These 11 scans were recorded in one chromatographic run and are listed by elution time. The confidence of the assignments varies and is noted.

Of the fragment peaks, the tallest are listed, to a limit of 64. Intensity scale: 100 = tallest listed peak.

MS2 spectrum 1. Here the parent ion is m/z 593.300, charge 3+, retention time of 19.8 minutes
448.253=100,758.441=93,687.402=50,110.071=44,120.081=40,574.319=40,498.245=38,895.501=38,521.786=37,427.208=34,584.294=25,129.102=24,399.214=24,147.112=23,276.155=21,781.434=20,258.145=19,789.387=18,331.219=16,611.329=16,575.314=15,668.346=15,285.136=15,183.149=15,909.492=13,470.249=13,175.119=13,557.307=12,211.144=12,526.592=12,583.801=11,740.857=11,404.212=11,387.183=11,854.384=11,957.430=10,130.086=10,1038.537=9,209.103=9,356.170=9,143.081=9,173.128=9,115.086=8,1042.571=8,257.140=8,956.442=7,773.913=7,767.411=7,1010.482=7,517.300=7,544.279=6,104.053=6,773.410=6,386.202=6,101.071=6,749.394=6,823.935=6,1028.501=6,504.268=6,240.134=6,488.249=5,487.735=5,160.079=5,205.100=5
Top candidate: unknown
Some peaks fit a peptide that may have been co-isolated: AAFHALGLQEK, 2+, precursor 592.83. Ions: 143.081 = b2, 147.112 = y1, 276.155 = y2, 404.212 = y3, 427.208 = b4, 498.245 = b5, 517.300 = y4, 574.319 = y5, 611.329 = b6, 687.402 = y6, 758.441 = y7, 781.434 = b8, 895.501 = y8, 909.492 = b9, 1038.537 = b10, 1042.571 = y9

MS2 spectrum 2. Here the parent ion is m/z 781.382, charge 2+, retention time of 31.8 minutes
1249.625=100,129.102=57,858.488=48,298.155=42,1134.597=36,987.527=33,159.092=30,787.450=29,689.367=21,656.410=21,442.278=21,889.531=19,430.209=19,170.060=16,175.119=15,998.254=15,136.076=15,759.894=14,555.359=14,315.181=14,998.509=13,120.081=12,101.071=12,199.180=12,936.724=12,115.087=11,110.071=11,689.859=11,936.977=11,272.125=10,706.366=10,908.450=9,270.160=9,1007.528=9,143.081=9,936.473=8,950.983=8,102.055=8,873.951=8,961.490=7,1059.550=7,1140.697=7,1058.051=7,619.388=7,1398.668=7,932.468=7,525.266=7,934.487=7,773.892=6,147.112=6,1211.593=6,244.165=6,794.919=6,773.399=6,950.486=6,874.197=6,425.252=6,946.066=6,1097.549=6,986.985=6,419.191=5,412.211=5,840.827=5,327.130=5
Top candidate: unassigned

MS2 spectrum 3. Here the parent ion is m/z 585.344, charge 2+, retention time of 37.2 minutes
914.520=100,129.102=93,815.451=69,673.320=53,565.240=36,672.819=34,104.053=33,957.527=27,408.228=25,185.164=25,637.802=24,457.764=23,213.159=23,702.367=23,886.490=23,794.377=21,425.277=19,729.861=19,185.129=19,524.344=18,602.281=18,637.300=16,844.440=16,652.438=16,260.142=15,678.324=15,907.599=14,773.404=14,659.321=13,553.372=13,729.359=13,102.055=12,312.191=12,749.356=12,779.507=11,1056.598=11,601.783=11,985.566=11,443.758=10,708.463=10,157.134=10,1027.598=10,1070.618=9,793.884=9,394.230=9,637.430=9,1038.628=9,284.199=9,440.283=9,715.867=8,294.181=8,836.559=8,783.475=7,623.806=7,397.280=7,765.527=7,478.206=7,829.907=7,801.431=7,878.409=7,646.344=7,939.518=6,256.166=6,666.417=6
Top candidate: no reliable match
Some peaks fit a peptide that may have been co-isolated: LRAERDSAACEAALEALSECAR, 4+, precursor 584.54. Ions: 478.206 = y4, 565.240 = y5, 678.324 = y6, 749.356 = y7, 878.409 = y8

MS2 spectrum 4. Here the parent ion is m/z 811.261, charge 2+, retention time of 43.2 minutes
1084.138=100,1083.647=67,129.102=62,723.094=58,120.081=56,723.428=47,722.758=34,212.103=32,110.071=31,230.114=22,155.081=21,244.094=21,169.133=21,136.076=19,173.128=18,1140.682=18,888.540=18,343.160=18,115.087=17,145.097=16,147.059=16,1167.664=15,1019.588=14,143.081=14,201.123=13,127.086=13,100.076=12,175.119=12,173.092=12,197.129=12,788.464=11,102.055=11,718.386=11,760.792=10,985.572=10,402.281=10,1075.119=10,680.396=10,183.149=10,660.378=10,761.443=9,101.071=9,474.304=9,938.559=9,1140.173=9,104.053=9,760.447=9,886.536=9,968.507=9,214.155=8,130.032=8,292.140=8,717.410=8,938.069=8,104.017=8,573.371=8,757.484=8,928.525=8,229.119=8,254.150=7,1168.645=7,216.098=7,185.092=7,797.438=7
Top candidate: unknown

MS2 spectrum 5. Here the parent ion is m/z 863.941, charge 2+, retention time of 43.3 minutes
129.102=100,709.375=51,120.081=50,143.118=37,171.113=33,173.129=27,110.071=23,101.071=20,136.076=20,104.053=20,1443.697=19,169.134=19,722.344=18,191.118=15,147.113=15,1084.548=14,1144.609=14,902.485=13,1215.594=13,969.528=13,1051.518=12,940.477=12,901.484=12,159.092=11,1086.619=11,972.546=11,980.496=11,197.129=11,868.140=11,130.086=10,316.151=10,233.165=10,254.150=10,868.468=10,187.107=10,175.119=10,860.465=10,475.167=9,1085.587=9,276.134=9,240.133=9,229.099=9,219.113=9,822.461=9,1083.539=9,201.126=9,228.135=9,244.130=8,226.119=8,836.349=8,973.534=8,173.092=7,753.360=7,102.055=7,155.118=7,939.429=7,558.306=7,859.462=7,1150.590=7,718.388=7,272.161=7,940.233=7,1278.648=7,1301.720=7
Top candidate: K[Acetyl]TGTFLGFDQRSEAK
Probability correct: 0.75
What each peak is: 101.071 = imm(Q), 102.055 = imm(E), 120.081 = imm(F), 129.102 = y1-H2O, 130.086 = y1-NH3, 143.118 = a1, 147.113 = y1, 201.126 = y2-NH3, 254.150 = b2-H2O, 272.161 = b2, 718.388 = y6, 980.496 = y8, 1150.590 = y10

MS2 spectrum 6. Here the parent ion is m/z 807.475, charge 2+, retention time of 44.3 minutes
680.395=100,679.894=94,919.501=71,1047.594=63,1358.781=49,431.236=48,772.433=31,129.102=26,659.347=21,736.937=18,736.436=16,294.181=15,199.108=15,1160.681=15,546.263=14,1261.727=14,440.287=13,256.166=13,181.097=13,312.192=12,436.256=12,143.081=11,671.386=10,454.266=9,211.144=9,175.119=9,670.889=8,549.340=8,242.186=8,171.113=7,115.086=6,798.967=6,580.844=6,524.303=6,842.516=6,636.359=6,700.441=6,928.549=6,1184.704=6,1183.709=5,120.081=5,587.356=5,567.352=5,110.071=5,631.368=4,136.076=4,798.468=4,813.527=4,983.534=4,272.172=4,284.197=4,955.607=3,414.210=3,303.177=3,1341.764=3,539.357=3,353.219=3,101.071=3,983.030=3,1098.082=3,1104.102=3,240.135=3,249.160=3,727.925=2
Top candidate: not identified

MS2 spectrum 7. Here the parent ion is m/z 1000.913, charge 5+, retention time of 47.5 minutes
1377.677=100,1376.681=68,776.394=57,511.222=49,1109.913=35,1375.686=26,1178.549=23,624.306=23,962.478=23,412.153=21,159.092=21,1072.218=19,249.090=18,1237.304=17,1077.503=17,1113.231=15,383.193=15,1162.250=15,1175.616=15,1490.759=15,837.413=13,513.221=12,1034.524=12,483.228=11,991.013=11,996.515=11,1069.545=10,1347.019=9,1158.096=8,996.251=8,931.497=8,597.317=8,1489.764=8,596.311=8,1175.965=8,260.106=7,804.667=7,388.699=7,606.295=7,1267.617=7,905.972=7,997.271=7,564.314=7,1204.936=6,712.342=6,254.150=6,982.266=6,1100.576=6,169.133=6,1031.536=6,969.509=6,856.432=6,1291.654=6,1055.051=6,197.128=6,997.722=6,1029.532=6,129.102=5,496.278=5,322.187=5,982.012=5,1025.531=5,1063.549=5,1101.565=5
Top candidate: unidentified

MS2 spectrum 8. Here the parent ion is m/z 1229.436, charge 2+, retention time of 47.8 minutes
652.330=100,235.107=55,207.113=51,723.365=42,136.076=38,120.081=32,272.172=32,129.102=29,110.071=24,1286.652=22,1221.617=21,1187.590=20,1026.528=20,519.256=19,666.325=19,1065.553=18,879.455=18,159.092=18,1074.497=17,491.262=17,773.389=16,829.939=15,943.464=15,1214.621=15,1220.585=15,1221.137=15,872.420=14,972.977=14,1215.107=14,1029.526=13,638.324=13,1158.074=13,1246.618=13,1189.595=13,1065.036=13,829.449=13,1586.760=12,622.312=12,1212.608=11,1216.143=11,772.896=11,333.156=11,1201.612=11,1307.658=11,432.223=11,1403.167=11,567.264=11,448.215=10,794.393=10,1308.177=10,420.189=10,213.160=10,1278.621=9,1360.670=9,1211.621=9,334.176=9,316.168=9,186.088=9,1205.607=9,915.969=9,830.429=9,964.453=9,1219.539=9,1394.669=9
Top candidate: unidentified

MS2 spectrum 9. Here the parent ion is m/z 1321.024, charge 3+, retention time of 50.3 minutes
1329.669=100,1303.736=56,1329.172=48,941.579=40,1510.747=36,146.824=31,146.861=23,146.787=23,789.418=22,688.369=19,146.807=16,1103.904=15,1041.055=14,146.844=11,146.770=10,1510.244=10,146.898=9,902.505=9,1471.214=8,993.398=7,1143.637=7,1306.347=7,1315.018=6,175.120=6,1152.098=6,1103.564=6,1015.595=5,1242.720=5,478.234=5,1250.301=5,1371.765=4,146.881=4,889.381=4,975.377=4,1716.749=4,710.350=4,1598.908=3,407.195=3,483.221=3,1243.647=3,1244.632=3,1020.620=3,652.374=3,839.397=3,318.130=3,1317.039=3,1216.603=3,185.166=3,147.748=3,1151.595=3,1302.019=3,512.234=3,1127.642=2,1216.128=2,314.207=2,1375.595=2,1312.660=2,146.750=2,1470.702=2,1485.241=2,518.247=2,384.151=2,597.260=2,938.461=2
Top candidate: no reliable match

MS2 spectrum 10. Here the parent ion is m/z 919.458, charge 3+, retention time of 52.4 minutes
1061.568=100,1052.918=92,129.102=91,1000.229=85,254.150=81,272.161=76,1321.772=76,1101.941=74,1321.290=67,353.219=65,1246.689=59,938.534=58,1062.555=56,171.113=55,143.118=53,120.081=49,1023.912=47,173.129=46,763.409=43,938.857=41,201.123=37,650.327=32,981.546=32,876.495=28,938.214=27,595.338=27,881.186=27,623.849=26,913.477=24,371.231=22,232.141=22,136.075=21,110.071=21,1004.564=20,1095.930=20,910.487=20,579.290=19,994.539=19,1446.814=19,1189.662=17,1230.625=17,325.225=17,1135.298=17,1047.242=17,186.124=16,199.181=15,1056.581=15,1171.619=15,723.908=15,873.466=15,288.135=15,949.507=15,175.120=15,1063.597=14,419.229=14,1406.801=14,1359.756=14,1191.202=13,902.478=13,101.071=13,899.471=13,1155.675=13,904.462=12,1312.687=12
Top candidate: unknown
Some peaks fit a peptide that may have been co-isolated: AVTVFSAGEGNPYASIRIPALLSIGKGQLLAFAEGR, 4+, precursor 919.26. Ions: 171.113 = b2, 175.120 = y1, 232.141 = y2, 272.161 = b3, 371.231 = b4, 579.290 = y5, 650.327 = y6, 763.409 = y7, 876.495 = y8, 1061.568 = y10, 1189.662 = y11, 1246.689 = y12, 1446.814 = y14

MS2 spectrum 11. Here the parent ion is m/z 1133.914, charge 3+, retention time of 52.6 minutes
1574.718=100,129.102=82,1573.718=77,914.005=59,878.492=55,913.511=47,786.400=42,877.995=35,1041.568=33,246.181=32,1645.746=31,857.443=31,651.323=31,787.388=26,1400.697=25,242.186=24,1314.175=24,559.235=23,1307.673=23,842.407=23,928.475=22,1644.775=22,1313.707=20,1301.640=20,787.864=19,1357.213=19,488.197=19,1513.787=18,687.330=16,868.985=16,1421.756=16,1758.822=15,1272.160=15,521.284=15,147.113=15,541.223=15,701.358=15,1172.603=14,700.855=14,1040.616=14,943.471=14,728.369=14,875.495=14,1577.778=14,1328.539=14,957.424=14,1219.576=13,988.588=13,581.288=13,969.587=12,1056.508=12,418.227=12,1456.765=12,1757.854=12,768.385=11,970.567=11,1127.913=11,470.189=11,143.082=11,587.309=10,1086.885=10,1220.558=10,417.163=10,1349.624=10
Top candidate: no reliable match

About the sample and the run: Derived from Akkermansia muciniphila ATCC BAA-835. Experimental condition: strain: MucT (ATCC BAA-835); material: cells; medium: basal medium; treatment: vehicle control; time: 21 h. The proteins underwent trypsin digestion. Instrument and fragmentation method: Orbitrap Exploris 480, HCD.